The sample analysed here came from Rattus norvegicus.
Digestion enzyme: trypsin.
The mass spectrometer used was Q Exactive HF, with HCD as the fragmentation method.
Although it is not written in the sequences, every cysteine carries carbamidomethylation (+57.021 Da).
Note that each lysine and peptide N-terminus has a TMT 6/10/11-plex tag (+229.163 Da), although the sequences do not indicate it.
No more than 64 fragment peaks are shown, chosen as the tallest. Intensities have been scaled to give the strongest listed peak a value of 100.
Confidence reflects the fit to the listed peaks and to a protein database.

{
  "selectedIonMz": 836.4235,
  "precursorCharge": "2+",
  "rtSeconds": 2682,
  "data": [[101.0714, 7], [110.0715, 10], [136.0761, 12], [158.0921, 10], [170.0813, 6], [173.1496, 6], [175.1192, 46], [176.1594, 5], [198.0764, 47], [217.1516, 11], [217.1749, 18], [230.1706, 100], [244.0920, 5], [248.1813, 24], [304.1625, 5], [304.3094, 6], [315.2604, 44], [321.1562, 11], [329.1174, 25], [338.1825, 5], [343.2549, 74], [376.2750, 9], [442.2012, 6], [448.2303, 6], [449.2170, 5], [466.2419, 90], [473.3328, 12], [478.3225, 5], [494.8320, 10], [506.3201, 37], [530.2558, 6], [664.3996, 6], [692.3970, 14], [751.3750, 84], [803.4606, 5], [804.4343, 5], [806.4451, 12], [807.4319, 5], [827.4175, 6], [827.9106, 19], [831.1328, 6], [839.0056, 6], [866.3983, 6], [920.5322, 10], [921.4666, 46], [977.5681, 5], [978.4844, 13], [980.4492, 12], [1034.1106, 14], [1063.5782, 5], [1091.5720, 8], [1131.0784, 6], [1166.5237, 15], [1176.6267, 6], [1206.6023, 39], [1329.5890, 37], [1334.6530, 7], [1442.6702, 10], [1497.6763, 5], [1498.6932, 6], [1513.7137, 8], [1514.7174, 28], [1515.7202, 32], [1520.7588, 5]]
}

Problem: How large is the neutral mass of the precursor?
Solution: A neutral mass of 1670.832 Da follows from (m/z − 1.00728) × 2.

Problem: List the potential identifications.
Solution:
1. IYWNDGLDQYR | very strong

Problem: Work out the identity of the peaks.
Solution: imm. Q at 101.0714; imm. Y at 136.0761; y1-NH3 at 158.0921; y1 at 175.1192; tag ion at 230.1706; DQ internal at 244.0920; a1 at 315.2604; y2-NH3 at 321.1562; y2 at 338.1825; b1 at 343.2549; y3-H2O at 448.2303; y3-NH3 at 449.2170; y3 at 466.2419; a2 at 478.3225; b2 at 506.3201; a3 at 664.3996; b3 at 692.3970; y6 at 751.3750; b4 at 806.4451; p-H2O(2+) at 827.4175; p-NH3(2+) at 827.9106; y7 at 866.3983; b5 at 921.4666; b6 at 978.4844; y8 at 980.4492; a7 at 1063.5782; b7 at 1091.5720; y9 at 1166.5237; b8 at 1206.6023; y10 at 1329.5890; b9 at 1334.6530

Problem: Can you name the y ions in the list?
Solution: y1, y2, y3, y6, y7, y8, y9 and y10.

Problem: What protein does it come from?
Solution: Bifunctional 3'-phosphoadenosine 5'-phosphosulfate synthase 1 (Papss1, A0A0G2K0L0), residues 387 to 397; number of other genes with the same peptide: 1.

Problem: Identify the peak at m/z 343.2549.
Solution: Identity of m/z 343.2549: b1 - the first residue (I), charge 1+.

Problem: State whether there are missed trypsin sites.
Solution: Missed cleavages: none.